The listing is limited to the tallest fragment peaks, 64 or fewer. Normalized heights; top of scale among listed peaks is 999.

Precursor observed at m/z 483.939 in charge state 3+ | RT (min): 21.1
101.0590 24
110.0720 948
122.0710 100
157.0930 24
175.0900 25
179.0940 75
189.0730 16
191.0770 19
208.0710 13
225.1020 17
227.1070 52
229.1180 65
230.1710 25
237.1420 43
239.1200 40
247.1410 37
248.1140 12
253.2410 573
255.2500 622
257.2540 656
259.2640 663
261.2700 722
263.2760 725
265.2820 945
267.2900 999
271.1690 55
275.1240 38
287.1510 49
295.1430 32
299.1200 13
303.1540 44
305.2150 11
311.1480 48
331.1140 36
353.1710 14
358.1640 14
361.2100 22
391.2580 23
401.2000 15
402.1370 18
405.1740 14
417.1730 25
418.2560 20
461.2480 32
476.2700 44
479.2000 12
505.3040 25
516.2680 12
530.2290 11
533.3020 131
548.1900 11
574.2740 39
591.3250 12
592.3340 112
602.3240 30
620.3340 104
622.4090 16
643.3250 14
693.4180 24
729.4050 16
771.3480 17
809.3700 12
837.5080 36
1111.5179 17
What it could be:
- [TMTpro]-NNSHNQK[TMTpro] - leaning, 75%
Peak labels: 110.0720 = immonium H; 533.3020 = b2; 592.3340 = a3; 620.3340 = b3; 602.3240 = b3-H2O; 505.3040 = a2; 693.4180 = y3; 391.2580 = a1; 516.2680 = b2-NH3; 305.2150 = tag ion

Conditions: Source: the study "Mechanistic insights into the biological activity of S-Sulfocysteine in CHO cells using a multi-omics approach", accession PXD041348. Origin (species): Cricetulus griseus. Sample details: run type: fraction series; strain: CHO-K1 GS; material: cells; extract: tryptic peptides, high pH reversed-phase fraction; fraction: fraction 2. Protease for the digest: trypsin. Measured on timsTOF Pro.